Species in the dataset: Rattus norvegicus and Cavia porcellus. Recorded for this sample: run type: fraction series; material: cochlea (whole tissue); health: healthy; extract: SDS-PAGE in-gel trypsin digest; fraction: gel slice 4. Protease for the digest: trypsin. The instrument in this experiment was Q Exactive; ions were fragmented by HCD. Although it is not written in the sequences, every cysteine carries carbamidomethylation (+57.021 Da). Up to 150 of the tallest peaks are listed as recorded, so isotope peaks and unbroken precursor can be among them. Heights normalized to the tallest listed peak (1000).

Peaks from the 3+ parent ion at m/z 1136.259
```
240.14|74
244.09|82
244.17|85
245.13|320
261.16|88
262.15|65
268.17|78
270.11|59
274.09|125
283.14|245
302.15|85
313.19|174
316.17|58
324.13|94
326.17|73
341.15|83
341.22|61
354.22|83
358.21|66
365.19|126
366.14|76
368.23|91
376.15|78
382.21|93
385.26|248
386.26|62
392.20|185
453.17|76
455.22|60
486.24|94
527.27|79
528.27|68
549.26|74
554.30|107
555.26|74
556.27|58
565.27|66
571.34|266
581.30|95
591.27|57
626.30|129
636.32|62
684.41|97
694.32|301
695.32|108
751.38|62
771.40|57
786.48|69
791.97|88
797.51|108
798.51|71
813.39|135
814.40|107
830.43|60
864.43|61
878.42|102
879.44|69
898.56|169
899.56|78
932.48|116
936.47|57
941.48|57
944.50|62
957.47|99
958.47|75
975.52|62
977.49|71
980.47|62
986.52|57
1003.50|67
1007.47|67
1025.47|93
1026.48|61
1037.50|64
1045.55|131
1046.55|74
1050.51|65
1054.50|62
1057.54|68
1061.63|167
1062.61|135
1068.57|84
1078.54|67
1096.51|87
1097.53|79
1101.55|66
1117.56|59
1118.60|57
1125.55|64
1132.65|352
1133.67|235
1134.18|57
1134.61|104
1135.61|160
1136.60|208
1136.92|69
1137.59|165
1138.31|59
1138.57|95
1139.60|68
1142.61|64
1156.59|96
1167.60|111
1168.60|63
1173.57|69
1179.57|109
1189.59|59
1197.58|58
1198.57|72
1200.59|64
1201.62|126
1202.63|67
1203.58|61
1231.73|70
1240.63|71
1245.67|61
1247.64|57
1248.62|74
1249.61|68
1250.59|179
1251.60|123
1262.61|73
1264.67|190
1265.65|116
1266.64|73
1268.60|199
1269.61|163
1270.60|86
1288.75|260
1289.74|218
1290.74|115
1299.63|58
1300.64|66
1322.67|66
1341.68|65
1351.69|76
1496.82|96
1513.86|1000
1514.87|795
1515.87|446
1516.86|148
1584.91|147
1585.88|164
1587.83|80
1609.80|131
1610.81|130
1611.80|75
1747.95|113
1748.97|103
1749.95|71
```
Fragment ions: 283.14 = b5++ | 316.17 = internal-APF | 324.13 = internal-HAD | 368.23 = y3-NH3 | 382.21 = internal-PQGV | 385.26 = y3 | 386.26 = y3 13C | 392.20 = internal-PFF | 453.17 = internal-HADE | 565.27 = b5 | 571.34 = y4 | 626.30 = internal-PFFYA | 684.41 = y5 | 694.32 = b6 | 695.32 = b6 13C | 797.51 = y6 | 798.51 = y6 13C | 898.56 = y7 | 899.56 = y7 13C | 1007.47 = b9-H2O | 1025.47 = b9 | 1026.48 = b9 13C | 1061.63 = y8 | 1096.51 = b10 | 1132.65 = y9 | 1173.57 = b22++ | 1197.58 = b11 | 1198.57 = b11 13C | 1231.73 = y10 | 1250.59 = b12-H2O | 1268.60 = b12 | 1269.61 = b12 13C | 1288.75 = y11 | 1289.74 = y11 13C | 1496.82 = y13-NH3 | 1513.86 = y13 | 1514.87 = y13 13C | 1515.87 = y13 13C2 | 1516.86 = y13 13C3 | 1584.91 = y14 | 1747.95 = y15 | 1748.97 = y15 13C
Peptide call: IQHADEPSFATAPFFYAPQGVAYTLLWPLR (0.99)
Formula: C164H232N38O42; Theoretical neutral mass: 3405.7186 Da; Backbone bonds with an ion: 18 of 29; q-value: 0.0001; Neutral mass: 3405.755 Da; Order taken from the database: I1-D5, P7-F9, P13-F15, P18-Q19, P28-R30